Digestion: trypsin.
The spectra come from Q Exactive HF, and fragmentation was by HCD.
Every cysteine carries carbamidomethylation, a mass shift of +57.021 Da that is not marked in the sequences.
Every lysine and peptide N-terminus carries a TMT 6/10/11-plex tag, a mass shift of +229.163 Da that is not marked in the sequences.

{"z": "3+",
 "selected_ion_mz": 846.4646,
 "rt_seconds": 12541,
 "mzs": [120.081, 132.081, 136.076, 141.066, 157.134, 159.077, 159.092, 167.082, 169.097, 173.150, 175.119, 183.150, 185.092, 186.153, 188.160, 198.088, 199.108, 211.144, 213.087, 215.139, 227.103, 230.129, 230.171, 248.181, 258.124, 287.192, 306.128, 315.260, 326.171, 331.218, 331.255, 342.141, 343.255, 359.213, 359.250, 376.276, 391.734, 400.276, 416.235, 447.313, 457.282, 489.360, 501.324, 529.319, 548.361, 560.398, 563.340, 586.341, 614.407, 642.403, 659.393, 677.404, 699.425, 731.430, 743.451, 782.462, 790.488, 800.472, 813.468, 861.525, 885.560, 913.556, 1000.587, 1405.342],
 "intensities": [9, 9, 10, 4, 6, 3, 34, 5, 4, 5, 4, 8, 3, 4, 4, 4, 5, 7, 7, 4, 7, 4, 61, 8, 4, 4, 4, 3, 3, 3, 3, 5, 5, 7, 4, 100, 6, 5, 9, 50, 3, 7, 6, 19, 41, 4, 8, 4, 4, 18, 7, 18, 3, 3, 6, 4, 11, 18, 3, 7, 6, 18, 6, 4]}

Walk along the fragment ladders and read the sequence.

The precursor appears at m/z 846.4646 with charge 3+; its neutral mass is 2536.372 Da.

In the y series, reading runs from the C-terminus and begins at water plus a proton (19.018):
y1 376.276: +357.258 = K(+229.16)
y2 447.313: +71.037 = A
y3 548.361: +101.048 = T
y4 677.404: +129.043 = E
y5 790.488: +113.084 = L/I
y6 861.525: +71.037 = A
What is left from the last y ion to MH+: 1675.85 = residues not identified by this step

The b ladder begins at 1.007 (a proton) and is read from the N-terminus:
b1 359.213: +358.206 = E with the terminal +229.16
b2 416.235: +57.022 = G
b3 529.319: +113.084 = L/I
b4 642.403: +113.084 = L/I
b5 743.451: +101.048 = T
b6 800.472: +57.021 = G
b7 913.556: +113.084 = L/I
b8 1000.587: +87.031 = S

The complement of y 861.525 lies 676.27 from b 1000.587: residues not identified by this step

These singly charged ions give only part of the sequence: EGLLTGLS[gap 676.27]ALETAK. L stands for leucine or isoleucine, which have the same mass.

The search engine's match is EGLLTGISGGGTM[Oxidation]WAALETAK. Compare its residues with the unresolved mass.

676.27 Da is GGGTM[Oxidation]WA, whose residues add up to 676.264.
Calculated mass 2536.361 Da; observed 2536.372 Da.

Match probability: 0.99
What each peak is: internal TG-H2O at 141.066, internal TG at 159.077, immonium W at 159.092, internal LT at 215.139, internal WA-CO at 230.129, whole tag at 230.171, internal WA at 258.124, a1 at 331.218, b1 at 359.213, y1-NH3 at 359.250, y1 at 376.276, b2 at 416.235, y2 at 447.313, a3 at 501.324, b3 at 529.319, y3 at 548.361, a4 at 614.407, b4 at 642.403, y4-H2O at 659.393, y4 at 677.404, b5 at 743.451, b6-H2O at 782.462, y5 at 790.488, b6 at 800.472, y6 at 861.525, a7 at 885.560, b7 at 913.556, b8 at 1000.587